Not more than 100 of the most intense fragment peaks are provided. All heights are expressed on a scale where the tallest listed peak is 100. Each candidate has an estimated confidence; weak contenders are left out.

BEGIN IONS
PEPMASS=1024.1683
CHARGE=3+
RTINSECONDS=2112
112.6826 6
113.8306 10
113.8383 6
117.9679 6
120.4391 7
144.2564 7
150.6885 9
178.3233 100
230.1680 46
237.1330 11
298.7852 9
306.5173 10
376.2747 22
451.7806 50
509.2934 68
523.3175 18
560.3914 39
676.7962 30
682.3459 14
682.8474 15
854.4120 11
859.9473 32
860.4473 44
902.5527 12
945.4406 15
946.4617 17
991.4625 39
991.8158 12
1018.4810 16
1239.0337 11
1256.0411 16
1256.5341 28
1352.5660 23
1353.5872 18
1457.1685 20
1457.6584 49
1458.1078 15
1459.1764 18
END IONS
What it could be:
- VHK[TMT6plex]EC[Carbamidomethyl]C[Carbamidomethyl]HGDLLEC[Carbamidomethyl]ADDRADLAK[TMT6plex] (confidence 0.90)
PTMs: a TMT 6/10/11-plex tag on K3, carbamidomethylation on C5, carbamidomethylation on C6, carbamidomethylation on C13 and a TMT 6/10/11-plex tag on K22
Calculated monoisotopic mass: 3069.4836 Da
Error: -0.2 ppm
Bonds covered: 8 of 21
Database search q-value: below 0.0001
Protein match: Albumin (ALB, P02769)
Location: 264-285
Organism: Bos taurus
Observed mass: 3069.483 Da
Residues the ladder does not order: V1-H2, E4-D9, L10-E12, C13-D15, R17-D19, L20-A21
Peak assignments: 376.2747 (y1) | 560.3914 (y3) | 902.5527 (y6) | 451.7806 (y6(2+)) | 509.2934 (y7(2+)) | 682.3459 (y10(2+)) | 859.9473 (y13(2+)) | 1239.0337 (y19(2+)) | 237.1330 (b2) | 1352.5660 (b9) | 676.7962 (b9(2+)) | 854.4120 (b12(2+)) | 1256.0411 (b19(2+)) | 1018.4810 (p-NH3(3+)) | 230.1680 (whole tag) | 682.8474 (y10(2+) isotope) | 860.4473 (y13(2+) isotope) | 1256.5341 (b19(2+) isotope)

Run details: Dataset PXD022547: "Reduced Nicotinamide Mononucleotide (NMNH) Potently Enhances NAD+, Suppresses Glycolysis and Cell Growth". Source species: Homo sapiens. The peptides result from digestion with trypsin. Spectra were acquired by HCD fragmentation; the instrument was Orbitrap Fusion Lumos.